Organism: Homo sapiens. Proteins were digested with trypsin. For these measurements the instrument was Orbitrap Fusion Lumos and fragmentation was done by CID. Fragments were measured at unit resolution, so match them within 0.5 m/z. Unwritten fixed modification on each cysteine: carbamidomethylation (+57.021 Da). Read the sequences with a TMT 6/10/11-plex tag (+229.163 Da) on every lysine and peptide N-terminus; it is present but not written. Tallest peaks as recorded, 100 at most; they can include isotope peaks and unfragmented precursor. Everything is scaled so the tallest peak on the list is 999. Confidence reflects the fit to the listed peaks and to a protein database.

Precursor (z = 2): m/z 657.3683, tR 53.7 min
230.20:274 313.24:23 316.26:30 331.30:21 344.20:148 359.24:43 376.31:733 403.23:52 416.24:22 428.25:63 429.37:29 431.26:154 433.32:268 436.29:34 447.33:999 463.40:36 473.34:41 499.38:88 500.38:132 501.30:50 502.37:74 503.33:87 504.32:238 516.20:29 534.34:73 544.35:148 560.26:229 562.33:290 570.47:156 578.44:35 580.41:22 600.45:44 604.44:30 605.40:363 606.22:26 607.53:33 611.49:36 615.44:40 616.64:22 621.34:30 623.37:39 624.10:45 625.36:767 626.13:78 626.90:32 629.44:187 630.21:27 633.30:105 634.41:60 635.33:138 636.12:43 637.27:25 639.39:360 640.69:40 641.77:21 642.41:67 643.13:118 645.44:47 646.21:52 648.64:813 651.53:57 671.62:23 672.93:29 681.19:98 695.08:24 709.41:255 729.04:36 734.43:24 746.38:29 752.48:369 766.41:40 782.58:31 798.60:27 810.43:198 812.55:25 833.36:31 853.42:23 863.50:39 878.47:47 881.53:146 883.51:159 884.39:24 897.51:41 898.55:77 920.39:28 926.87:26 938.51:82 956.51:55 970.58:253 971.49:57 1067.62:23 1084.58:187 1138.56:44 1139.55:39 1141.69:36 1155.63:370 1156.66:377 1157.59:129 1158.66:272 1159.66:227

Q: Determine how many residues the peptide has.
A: Length: 8 residues.

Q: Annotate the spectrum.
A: 316.26 is a1 | 344.20 is b1 | 359.24 is y1-NH3 | 376.31 is y1 | 403.23 is a2 | 431.26 is b2 | 433.32 is y2 | 504.32 is y3 | 534.34 is a3 | 544.35 is b3-H2O | 562.33 is b3 | 605.40 is y4 | 606.22 is y4 iso1 | 648.64 is precursor-H2O^2+ | 709.41 is b4 | 734.43 is y5-H2O | 752.48 is y5 | 810.43 is b5 | 853.42 is a6 | 863.50 is b6-H2O | 881.53 is b6 | 883.51 is y6 | 884.39 is y6 iso1 | 920.39 is b7-H2O | 938.51 is b7 | 970.58 is y7 | 971.49 is y7 iso1

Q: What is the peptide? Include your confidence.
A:
- NSMFTAGK, probability 99%